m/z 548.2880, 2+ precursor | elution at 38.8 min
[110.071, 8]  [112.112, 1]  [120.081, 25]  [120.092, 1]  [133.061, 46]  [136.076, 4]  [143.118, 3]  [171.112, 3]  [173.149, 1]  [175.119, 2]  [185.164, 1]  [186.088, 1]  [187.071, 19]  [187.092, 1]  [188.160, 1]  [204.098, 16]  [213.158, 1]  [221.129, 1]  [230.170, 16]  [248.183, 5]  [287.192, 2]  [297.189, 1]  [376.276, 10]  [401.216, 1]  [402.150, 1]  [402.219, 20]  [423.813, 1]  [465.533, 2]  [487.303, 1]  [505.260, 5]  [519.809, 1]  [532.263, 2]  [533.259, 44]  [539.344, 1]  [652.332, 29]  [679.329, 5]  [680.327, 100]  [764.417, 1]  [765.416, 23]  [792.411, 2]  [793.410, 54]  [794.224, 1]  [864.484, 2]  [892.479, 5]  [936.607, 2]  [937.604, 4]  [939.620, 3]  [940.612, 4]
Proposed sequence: [+229.1629]-GDMFLVAN
Posterior probability: 99%
PTMs: a TMT 6/10/11-plex tag on the N-terminus; Formula: C46[13C]4H79N10[15N]O14S; Calculated mass: 1094.5633 Da; Backbone bonds with an ion: 7 of 7; From protein: Biotinidase (BTD, P43251); Location: 165-172; Protein's organism: Homo sapiens; Observed mass: 1094.561 Da; Peptide ends: one end was not made by the enzyme; Residues the ladder does not order: none
Annotation: Imm-F (120.08) | y(1) (133.06) | VA-CO internal (143.12) | VA internal (171.11) | LV-CO internal (185.16) | y(2)-H2O (186.09) | y(2)-NH3 (187.07) | y(2) (204.10) | LV internal (213.16) | cleaved tag (230.17) | b(1) (287.19) | b(2) (402.22) | a(3) (505.26) | b(3) (533.26) | a(4) (652.33) | b(4) (680.33) | a(5) (765.42) | b(5) (793.41) | a(6) (864.48) | b(6) (892.48)

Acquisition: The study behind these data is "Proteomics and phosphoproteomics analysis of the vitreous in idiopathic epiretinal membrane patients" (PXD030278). Taxon: Homo sapiens. Sample details: material: vitreous humor. Protease for the digest: trypsin. Setup: Orbitrap Exploris 480, HCD.